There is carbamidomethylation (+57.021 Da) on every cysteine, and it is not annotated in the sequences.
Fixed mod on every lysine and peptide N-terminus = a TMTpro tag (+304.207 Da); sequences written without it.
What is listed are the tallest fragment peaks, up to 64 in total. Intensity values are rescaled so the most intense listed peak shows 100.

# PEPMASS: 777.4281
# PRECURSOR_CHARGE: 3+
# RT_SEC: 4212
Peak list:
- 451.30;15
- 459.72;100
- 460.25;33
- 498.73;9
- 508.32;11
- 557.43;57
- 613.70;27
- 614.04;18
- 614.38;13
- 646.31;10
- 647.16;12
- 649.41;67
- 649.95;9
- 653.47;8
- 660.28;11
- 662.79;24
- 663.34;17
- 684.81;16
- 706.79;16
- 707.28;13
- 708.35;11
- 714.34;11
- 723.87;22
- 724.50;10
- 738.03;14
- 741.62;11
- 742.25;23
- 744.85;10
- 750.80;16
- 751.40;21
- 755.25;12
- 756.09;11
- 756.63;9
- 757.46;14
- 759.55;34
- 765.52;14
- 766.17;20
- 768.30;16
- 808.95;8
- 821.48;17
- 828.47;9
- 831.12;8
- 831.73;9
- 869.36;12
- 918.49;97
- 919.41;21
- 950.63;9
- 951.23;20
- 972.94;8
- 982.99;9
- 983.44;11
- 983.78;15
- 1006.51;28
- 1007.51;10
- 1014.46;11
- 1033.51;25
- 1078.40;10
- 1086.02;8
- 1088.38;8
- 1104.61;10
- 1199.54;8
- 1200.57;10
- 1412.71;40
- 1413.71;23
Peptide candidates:
#1 TTASYSVVLADPPASDK [99%]
Formula: C91[13C]14H170N20[15N]4O34 | Calculated monoisotopic mass: 2329.2662 Da | Precursor error: -1.6 ppm | Share of listed intensity explained: 45% | Protein: SSD domain-containing protein (KY5_0323, A0A291Q0T2) | Location: 466-482 | Organism: Streptomyces formicae | Stretches of unproven order: T1-Y5, S6-V7, S15-D16
Interpreted peaks: 451.30 y1; 459.72 y6 2+; 557.43 b8 2+; 614.04 b9 2+; 649.41 b10 2+; 653.47 y3; 706.79 b11 2+; 724.50 y4; 821.48 y5; 828.47 b5; 918.49 y6; 919.41 y6 13C; 1014.46 b7; 1033.51 y7; 1104.61 y8; 1412.71 b11; 1413.71 b11 13C

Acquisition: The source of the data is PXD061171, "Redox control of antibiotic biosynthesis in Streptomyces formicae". The sample under study is from Streptomyces formicae. Conditions of this sample: material: whole-cell biomass; medium: SFM agar; time: 5 days growth. Peptides were generated by digestion with trypsin. Mass spectrometer: Orbitrap Eclipse. Fragmentation method: CID. Low-resolution MS/MS; allow 0.5 m/z on fragment masses.